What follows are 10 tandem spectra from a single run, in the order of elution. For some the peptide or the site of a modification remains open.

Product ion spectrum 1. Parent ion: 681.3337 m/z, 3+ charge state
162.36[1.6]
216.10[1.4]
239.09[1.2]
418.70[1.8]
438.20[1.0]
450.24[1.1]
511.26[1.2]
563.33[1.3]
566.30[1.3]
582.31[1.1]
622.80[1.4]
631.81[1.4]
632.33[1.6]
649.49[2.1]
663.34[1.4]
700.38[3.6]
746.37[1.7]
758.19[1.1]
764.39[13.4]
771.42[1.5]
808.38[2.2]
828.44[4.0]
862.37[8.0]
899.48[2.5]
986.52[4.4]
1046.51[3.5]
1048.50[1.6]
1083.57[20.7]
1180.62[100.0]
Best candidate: TPKDS(+79.97)PGVPPSAGAHQLFR
Assignment confidence: medium, 70%
Competing matches: T(+79.97)PKDSPGVPPSAGAHQLFR (very low, 30%)
The fragments leave the site open.
What each peak is (top candidate): 216.10 [int SAG]; 450.24 [y8++]; 511.26 [b5-H3PO4]; 563.33 [y4]; 582.31 [y11-NH3++]; 700.38 [y5]; 764.39 [b8-H3PO4]; 771.42 [y6]; 828.44 [y7]; 862.37 [b8]; 899.48 [y8]; 986.52 [y9]; 1083.57 [y10]; 1180.62 [y11]

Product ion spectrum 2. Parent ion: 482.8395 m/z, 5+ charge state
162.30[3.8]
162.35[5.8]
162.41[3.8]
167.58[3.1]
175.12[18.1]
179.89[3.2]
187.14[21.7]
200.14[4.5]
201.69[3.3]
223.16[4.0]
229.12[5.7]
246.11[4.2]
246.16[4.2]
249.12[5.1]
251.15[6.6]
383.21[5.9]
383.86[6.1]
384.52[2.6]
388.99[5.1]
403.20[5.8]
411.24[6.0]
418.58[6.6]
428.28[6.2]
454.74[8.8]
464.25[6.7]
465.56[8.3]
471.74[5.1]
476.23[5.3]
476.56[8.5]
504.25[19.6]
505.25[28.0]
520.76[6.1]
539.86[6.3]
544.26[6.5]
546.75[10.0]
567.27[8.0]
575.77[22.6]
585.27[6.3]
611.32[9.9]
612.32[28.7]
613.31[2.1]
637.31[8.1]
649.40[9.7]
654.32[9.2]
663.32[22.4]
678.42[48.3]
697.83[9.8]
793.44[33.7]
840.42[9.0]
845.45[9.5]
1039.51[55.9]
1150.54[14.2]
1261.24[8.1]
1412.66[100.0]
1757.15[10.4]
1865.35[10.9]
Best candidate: NLHQSGFTLSGTQMDDHIPRR
Assignment confidence: fairly high, 90%
What each peak is: 175.12 [y1]; 200.14 [a2]; 223.16 [int LH-CO]; 249.12 [int FT]; 251.15 [int LH]; 411.24 [y3-NH3]; 428.28 [y3]; 454.74 [y7++]; 476.23 [b4-NH3]; 575.77 [y9-NH3++]; 613.31 [b12-H2O++]; 637.31 [b6]; 654.32 [y11-H2O++]; 663.32 [y11++]; 678.42 [y5]; 697.83 [y12-H2O++]; 793.44 [y6]; 1039.51 [y8]; 1150.54 [y9-NH3]; 1412.66 [y12]

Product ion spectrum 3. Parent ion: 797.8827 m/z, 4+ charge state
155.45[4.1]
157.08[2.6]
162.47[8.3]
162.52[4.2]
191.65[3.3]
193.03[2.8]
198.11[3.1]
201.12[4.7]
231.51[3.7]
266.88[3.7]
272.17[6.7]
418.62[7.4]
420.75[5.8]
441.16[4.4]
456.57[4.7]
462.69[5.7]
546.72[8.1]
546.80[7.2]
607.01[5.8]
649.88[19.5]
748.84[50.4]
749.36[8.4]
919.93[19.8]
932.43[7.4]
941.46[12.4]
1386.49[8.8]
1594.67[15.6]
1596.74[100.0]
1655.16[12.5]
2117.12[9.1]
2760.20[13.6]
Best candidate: LSPS(+79.97)PPHAEQLLIEPENNMQHHHSLPR
Assignment confidence: low, 55%
What each peak is: 201.12 [b2]; 272.17 [y2]; 919.93 [y15++]; 1596.74 [y13]

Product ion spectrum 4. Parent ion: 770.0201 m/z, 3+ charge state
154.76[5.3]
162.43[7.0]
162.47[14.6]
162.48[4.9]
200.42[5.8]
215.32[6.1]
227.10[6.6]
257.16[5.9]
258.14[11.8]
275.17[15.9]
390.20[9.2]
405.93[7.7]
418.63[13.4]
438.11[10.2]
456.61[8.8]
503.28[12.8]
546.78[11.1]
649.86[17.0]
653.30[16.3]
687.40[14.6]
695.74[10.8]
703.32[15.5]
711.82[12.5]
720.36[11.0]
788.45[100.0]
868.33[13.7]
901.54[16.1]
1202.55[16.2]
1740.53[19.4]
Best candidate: DGAHGSKS(+79.97)TEGDGQITAILDQK
Assignment confidence: low, 40%
Competing matches: DGAHGSKST(+79.97)EGDGQITAILDQK (very low, 30%); DGAHGS(+79.97)KSTEGDGQITAILDQK (very low, 15%)
The fragments leave the site open.
What each peak is (top candidate): 257.16 [y2-H2O]; 258.14 [y2-NH3]; 275.17 [y2]; 390.20 [y3]; 503.28 [y4]; 653.30 [b7]; 687.40 [y6]; 695.74 [b14-NH3++]; 711.82 [b15-H3PO4++]; 788.45 [y7]; 901.54 [y8]

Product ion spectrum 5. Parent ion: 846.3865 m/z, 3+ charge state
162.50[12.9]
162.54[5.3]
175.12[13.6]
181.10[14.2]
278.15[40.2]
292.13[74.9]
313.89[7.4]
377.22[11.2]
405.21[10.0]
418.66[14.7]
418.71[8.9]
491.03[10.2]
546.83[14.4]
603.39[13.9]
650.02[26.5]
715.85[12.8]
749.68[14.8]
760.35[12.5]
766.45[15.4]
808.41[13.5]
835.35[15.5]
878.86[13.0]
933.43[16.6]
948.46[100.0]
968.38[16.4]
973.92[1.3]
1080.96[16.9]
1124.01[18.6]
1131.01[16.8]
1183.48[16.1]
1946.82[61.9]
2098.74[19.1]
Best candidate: YQLSVHESDEGNDC(+57.02)HYLLVMK
Assignment confidence: fairly high, 90%
What each peak is: 278.15 [y2]; 292.13 [b2]; 377.22 [y3]; 405.21 [b3]; 603.39 [y5]; 766.45 [y6]; 973.92 [y16++]; 1080.96 [b18++]; 1946.82 [y16]

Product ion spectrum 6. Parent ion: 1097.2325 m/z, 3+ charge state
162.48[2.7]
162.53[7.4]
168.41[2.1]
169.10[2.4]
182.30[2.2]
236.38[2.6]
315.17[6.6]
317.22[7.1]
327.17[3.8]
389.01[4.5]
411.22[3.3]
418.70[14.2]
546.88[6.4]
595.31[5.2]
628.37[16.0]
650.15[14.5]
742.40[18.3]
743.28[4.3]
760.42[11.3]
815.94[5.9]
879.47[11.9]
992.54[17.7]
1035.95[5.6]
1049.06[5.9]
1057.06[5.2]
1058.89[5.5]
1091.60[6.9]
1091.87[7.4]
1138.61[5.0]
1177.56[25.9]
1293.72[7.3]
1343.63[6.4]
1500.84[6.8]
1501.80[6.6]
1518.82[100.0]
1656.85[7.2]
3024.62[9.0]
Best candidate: NSIVTS(+79.97)PKGNVPSPALEPQTTVIHNPVDGIK
Assignment confidence: medium, 75%
Competing matches: NSIVT(+79.97)SPKGNVPSPALEPQTTVIHNPVDGIK (very low, 15%)
The fragments leave the site open.
What each peak is (top candidate): 169.10 [int PA]; 315.17 [b3]; 317.22 [y3]; 327.17 [int PQT]; 411.22 [int PALE]; 595.31 [int PSPALE]; 628.37 [y6]; 742.40 [y7]; 815.94 [y15-NH3++]; 879.47 [y8]; 992.54 [y9]; 1057.06 [y20++]; 1091.60 [y10]; 1177.56 [b11]; 1293.72 [y12]; 1343.63 [b13-H2O]; 1500.84 [y14-H2O]; 1501.80 [y14-NH3]; 1518.82 [y14]

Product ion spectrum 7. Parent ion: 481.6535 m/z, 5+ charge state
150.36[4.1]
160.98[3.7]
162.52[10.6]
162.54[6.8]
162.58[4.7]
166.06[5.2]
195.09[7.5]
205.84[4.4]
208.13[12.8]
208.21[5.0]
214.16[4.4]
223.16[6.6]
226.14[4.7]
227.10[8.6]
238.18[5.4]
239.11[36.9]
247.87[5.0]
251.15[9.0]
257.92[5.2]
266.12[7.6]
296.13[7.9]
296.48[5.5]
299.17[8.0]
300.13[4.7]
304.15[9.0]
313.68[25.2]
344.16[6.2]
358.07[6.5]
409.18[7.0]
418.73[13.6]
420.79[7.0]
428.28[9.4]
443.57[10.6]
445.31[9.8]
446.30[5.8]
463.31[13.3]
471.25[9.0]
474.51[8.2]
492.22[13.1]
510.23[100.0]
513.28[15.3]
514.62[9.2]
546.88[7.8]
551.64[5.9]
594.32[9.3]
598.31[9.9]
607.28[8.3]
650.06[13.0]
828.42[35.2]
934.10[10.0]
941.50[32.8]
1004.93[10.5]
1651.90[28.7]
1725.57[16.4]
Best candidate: THGVDPEQLVHHILSDLHQTK
Assignment confidence: fairly high, 90%
What each peak is: 195.09 [int HG]; 223.16 [int HI-CO]; 227.10 [int PE]; 239.11 [b2]; 251.15 [int HI]; 266.12 [int HQ]; 296.13 [b3]; 304.15 [b6++]; 313.68 [y5++]; 409.18 [int HGVD]; 443.57 [y11+++]; 471.25 [y8++]; 492.22 [b5-H2O]; 510.23 [b5]; 513.28 [y4]; 607.28 [b6]; 828.42 [y7]; 941.50 [y8]; 1651.90 [y14-NH3]

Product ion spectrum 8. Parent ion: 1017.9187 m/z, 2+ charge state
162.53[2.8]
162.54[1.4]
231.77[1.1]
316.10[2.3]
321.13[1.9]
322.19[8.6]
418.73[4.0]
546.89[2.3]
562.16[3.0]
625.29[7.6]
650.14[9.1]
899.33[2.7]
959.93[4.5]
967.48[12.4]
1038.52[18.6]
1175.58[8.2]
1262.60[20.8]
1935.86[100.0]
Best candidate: S(+79.97)MDMDISHATQISSEFR
Assignment confidence: high, 99%
What each peak is: 316.10 [b3-H3PO4]; 322.19 [y2]; 562.16 [b5-H3PO4]; 625.29 [y5]; 899.33 [b8-H3PO4]; 967.48 [y8]; 1038.52 [y9]; 1175.58 [y10]; 1262.60 [y11]

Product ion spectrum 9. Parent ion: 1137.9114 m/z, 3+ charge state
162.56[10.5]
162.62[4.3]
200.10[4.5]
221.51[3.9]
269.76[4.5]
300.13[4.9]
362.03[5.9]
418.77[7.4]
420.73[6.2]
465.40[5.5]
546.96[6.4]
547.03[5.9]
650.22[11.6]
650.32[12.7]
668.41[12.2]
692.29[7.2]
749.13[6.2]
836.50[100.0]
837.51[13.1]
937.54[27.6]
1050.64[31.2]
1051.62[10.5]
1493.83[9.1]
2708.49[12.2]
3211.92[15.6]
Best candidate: AQAVLQAVSAVQEGGS(+79.97)PSSAAGESVLTPAPSPVLR
Assignment confidence: very low, 30%
Competing matches: AQAVLQAVS(+79.97)AVQEGGSPSSAAGESVLTPAPSPVLR (very low, 10%); AQAVLQAVSAVQEGGSPS(+79.97)SAAGESVLTPAPSPVLR (very low, 10%); AQAVLQAVSAVQEGGSPSS(+79.97)AAGESVLTPAPSPVLR (very low, 5%)
The fragments leave the site open.
What each peak is (top candidate): 200.10 [b2]; 668.41 [y6]; 836.50 [y8]; 937.54 [y9]; 1050.64 [y10]; 1493.83 [y15]

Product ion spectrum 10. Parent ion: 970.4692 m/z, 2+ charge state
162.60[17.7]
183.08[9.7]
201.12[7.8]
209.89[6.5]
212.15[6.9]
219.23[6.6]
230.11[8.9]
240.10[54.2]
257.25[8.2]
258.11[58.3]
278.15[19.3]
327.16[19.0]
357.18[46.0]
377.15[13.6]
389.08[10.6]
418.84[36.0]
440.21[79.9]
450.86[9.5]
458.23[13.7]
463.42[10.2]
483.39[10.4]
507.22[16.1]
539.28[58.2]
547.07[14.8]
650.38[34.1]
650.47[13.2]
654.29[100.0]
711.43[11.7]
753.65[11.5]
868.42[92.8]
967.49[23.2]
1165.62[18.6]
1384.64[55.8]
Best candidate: (+42.01)-ASGVTVDDSVVTIFNDMK
Assignment confidence: fairly high, 90%
What each peak is: 183.08 [b2-H2O]; 201.12 [int VT]; 230.11 [a3]; 240.10 [b3-H2O]; 258.11 [b3]; 278.15 [y2]; 357.18 [b4]; 377.15 [int FND]; 440.21 [b5-H2O]; 458.23 [b5]; 507.22 [y4]; 539.28 [b6-H2O]; 654.29 [y5]; 868.42 [y7]; 967.49 [y8]

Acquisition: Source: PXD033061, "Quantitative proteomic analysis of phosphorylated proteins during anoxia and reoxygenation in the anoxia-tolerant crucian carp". Derived from Carassius carassius. The study asks how protein phosphorylation in the brain and liver of the anoxia-tolerant crucian carp changes during anoxia and reoxygenation. Fish were kept 5 days in normoxia, 5 days in anoxia, or 5 days in anoxia followed by 1 day of reoxygenation, and phosphopeptides were quantified label-free. This deposit holds only brain runs. Sample conditions: material: brain; extract: phosphopeptides (TiO2 enrichment). Protease for the digest: trypsin. Instrument | Q Exactive.